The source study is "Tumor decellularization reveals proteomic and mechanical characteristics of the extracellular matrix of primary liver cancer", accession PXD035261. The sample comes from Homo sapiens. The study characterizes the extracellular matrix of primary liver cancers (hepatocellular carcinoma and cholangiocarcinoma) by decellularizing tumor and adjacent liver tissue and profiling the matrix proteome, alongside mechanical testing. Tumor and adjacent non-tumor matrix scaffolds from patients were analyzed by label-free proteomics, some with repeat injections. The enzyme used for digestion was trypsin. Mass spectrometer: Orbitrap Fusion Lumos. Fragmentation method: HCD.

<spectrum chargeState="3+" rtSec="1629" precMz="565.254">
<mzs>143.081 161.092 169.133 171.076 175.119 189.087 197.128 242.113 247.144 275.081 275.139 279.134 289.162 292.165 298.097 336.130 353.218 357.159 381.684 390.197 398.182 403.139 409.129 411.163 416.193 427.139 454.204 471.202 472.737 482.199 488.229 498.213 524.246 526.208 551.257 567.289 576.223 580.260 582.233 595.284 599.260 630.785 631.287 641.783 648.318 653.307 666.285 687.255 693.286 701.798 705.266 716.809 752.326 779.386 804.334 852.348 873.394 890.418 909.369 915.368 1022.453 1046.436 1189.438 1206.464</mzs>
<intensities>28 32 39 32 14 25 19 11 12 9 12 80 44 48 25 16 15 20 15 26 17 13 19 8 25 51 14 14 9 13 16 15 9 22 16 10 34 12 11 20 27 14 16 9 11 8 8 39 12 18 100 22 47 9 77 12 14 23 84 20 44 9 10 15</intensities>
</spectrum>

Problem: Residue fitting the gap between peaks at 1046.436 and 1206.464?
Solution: Here the gap is 160.028, a match for cysteine (C) with carbamidomethylation with its residue mass of 160.031.

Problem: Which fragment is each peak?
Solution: 169.133 int PV-CO, 197.128 int PV, 275.081 int C[Carbamidomethyl]N, 275.139 b2-NH3, 279.134 y2, 292.165 b2, 298.097 int C[Carbamidomethyl]H, 357.159 int PVC[Carbamidomethyl], 381.684 b6²⁺, 398.182 y3-H2O, 403.139 int C[Carbamidomethyl]NQ, 409.129 int EC[Carbamidomethyl]H-H2O, 416.193 y3, 427.139 int EC[Carbamidomethyl]H, 471.202 int PVC[Carbamidomethyl]N, 526.208 int VEC[Carbamidomethyl]H, 551.257 b9-NH3²⁺, 576.223 y4, 599.260 int PVC[Carbamidomethyl]NQ, 630.785 b10-H2O²⁺, 631.287 b5-NH3, 648.318 b5, 687.255 y5-H2O, 693.286 y11-NH3²⁺, 701.798 y11²⁺, 705.266 y5, 804.334 y6, 873.394 b7-NH3, 890.418 b7, 915.368 y7-NH3, 1046.436 y8, 1189.438 y9-NH3, 1206.464 y9

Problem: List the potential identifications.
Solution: YKPVC[Carbamidomethyl]NQVEC[Carbamidomethyl]HPY (almost certain)